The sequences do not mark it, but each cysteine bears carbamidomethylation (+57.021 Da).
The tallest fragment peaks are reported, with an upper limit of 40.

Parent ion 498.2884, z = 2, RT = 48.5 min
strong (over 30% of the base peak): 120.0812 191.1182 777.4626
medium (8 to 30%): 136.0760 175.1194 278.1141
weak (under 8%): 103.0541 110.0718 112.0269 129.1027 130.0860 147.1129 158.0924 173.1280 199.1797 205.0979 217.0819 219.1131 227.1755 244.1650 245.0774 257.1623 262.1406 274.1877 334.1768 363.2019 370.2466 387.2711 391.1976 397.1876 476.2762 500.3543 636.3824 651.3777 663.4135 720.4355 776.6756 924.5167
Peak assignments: {"175.1194": "y1 +R", "274.1877": "y2 +V", "387.2711": "y3 +I", "500.3543": "y4 +L", "663.4135": "y5 +Y", "720.4355": "y6 +G", "777.4626": "y7 +G", "924.5167": "y8 +F", "219.1131": "b2 +AF", "158.0924": "y1-NH3", "257.1623": "y2-NH3", "370.2466": "y3-NH3", "191.1182": "a2", "199.1797": "LI-CO internal", "205.0979": "FG internal", "227.1755": "LI internal", "278.1141": "GGY internal", "334.1768": "GYL internal", "391.1976": "GGYL internal", "120.0812": "immonium F", "136.0760": "immonium Y"}
Putative IDs: {"AFGGYLIVR": "99%"}
Modified residues: none
Chemical formula: C48H74N12O11
Monoisotopic mass: 994.5600 Da
Precursor mass error: +2.3 ppm
Protein match: endopeptidase La (TPE_2714, S6A5A0)
Position in protein: 376-384
Residues whose order the peaks leave open: none

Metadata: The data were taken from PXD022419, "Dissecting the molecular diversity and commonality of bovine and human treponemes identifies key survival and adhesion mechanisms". Sample details: organism: Treponema pedis; material: cell pellet. Digestion protease: trypsin. The spectra were recorded on Q Exactive.